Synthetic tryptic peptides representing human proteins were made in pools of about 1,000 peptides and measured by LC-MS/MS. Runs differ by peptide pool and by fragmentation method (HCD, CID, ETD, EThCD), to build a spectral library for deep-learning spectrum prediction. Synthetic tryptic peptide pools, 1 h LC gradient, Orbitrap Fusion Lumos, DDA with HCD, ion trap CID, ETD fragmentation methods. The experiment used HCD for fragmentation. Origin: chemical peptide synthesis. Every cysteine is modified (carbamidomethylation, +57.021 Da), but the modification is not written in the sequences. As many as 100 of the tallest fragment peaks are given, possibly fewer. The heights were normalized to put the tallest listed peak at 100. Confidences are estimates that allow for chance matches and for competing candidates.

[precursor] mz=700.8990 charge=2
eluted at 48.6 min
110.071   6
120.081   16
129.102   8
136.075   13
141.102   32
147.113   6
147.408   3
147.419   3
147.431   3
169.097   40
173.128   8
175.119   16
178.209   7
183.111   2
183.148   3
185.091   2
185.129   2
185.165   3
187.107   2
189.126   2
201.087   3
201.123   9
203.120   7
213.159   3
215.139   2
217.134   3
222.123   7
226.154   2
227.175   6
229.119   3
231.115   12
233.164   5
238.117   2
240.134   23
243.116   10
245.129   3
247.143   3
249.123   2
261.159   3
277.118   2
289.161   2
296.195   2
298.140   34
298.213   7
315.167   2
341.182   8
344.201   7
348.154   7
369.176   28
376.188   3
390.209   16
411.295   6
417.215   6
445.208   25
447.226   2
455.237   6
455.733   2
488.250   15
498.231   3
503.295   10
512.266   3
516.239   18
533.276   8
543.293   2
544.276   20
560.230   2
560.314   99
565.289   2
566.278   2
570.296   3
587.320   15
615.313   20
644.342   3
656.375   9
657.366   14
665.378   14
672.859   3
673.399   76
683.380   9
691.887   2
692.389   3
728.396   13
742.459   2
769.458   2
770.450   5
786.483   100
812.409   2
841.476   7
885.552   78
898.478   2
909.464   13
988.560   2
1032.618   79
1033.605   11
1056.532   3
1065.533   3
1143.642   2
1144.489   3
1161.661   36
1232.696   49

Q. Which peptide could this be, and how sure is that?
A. APAEFVLLGITNR
P(correct): 0.99

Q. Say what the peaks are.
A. 175.119 -> y1, 289.161 -> y2, 390.209 -> y3, 503.295 -> y4, 560.314 -> y5, 673.399 -> y6, 786.483 -> y7, 885.552 -> y8, 1032.618 -> y9, 1161.661 -> y10, 1232.696 -> y11, 665.378 -> y12++, 169.097 -> b2, 240.134 -> b3, 369.176 -> b4, 615.313 -> b6, 728.396 -> b7, 841.476 -> b8, 543.293 -> y5-NH3, 656.375 -> y6-NH3, 769.458 -> y7-NH3, 1143.642 -> y10-H2O, 222.123 -> b3-H2O, 498.231 -> b5-H2O, 141.102 -> a2, 341.182 -> a4, 587.320 -> a6, 691.887 -> precursor-H2O++, 692.389 -> precursor-NH3++, 185.165 -> int. VL-CO, 201.087 -> int. AE, 213.159 -> int. VL, 215.139 -> int. IT, 227.175 -> int. LL, 247.143 -> int. FV, 249.123 -> int. EF-CO, 277.118 -> int. EF, 298.140 -> int. PAE, 348.154 -> int. AEF, 376.188 -> int. EFV, 445.208 -> int. PAEF, 447.226 -> int. AEFV, 544.276 -> int. PAEFV, 657.366 -> int. PAEFVL, 120.081 -> imm(F), 1033.605 -> y9 isotope

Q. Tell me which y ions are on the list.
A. y1, y2, y3, y4, y5, y6, y7, y8, y9, y10, y11 and y12.

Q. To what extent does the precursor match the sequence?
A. Taking 700.8985 as the calculated m/z, the error equals +0.8 ppm.

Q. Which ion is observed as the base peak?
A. m/z 786.483 = y7; the last 7 residues (LLGITNR), charge 1+.